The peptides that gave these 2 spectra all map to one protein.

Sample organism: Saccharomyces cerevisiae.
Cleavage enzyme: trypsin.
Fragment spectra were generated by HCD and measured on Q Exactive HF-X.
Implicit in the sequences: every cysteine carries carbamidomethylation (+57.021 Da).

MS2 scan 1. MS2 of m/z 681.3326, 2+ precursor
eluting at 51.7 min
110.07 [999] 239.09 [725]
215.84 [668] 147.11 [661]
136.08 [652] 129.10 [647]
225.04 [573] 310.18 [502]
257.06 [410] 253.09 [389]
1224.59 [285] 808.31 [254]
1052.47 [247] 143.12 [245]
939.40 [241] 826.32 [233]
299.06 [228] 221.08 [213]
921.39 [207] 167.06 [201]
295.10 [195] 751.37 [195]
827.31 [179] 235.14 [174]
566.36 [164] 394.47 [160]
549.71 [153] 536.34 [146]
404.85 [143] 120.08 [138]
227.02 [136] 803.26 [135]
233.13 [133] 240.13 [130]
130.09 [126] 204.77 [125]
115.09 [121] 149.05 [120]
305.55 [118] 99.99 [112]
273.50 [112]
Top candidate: HDDEDITLLYK
Estimated confidence: 99%
Fragment ions:
147.11 → y1+
310.18 → y2+
536.34 → y4+
1224.59 → y10+
253.09 → b2+
826.32 → b7+
939.40 → b8+
1052.47 → b9+
129.10 → y1-H2O+
130.09 → y1-NH3+
808.31 → b7-H2O+
921.39 → b8-H2O+
110.07 → H immonium
136.08 → Y immonium

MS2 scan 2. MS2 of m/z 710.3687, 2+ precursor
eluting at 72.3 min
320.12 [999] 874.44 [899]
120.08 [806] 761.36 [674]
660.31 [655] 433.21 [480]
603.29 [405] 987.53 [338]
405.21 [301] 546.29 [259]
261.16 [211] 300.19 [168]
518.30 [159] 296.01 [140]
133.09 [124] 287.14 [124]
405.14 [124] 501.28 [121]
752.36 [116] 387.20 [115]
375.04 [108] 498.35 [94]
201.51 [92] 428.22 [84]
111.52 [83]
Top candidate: GDFLIITGPNMGGK
Estimated confidence: 99%
Fragment ions:
261.16 → y3+
603.29 → y6+
660.31 → y7+
761.36 → y8+
874.44 → y9+
987.53 → y10+
320.12 → b3+
433.21 → b4+
546.29 → b5+
405.21 → a4+
518.30 → a5+
120.08 → F immonium

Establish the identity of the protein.
DNA mismatch repair protein MSH2 (MSH2, P25847).

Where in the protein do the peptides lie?
GDFLIITGPNMGGK (681-694), HDDEDITLLYK (834-844).

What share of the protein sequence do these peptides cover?
25 of 964 residues; coverage 3%.